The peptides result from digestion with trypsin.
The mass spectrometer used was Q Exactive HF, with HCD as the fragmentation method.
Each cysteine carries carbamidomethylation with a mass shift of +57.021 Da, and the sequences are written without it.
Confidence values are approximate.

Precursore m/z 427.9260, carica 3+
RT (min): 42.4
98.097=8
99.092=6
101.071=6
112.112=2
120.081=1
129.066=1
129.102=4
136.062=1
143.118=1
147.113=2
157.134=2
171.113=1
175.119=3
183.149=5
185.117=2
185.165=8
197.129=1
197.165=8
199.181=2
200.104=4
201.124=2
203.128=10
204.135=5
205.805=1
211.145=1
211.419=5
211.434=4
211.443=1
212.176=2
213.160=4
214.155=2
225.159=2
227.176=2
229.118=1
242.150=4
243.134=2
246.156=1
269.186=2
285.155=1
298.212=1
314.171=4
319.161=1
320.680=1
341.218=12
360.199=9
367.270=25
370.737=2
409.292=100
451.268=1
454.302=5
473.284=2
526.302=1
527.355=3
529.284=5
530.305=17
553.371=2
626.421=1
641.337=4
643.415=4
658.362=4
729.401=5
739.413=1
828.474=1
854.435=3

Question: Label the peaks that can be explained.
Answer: 175.119 y1 | 360.199 y3 | 473.284 y4 | 530.305 y5 | 658.362 y6 | 729.401 y7 | 828.474 y8 | 213.160 b2 | 341.218 b3 | 454.302 b4 | 553.371 b5 | 641.337 y6-NH3 | 185.165 a2 | 242.150 internal GLA | 101.071 immonium Q

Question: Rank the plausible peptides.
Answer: VIQLVAQGLANR (confidence 99%)

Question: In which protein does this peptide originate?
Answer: NarL subfamily (slr1909, P73104), residues 160 to 171.

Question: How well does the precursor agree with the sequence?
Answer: The error is -0.2 ppm, given a calculated m/z of 427.9261.